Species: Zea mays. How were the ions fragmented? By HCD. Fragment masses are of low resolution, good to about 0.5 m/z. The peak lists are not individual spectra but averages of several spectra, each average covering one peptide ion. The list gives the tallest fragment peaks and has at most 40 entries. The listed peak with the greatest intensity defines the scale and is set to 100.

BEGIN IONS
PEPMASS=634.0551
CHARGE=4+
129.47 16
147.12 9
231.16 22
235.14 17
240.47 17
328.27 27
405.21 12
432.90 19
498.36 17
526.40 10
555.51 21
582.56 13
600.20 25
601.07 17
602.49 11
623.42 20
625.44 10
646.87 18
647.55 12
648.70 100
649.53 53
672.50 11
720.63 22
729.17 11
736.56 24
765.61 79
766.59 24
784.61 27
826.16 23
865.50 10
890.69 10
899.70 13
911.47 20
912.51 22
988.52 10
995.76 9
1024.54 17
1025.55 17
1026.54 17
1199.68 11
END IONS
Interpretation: RGNPTSEQGVHEFQTEIEM(ox)LSK
ID confidence: 99%
PTMs: oxidation on M19
Bonds covered: 12 of 21
Order not shown by the fragments: R1-N3, P4-T5, S6-Q8, G9-V10, E18-S21
Ion assignments:
147.12	y(1)
328.27	b(3)
498.36	a(5)
526.40	b(5)
555.51	y(14)^3
582.56	b(11)^2
600.20	b(16)^3
623.42	y(5)
646.87	b(12)^2
720.63	b(13)^2
736.56	y(6)
784.61	b(14)^2
826.16	b(15)-18^2
865.50	y(7)
890.69	b(16)-18^2
899.70	b(16)^2
995.76	y(17)-18^2
1026.54	b(10)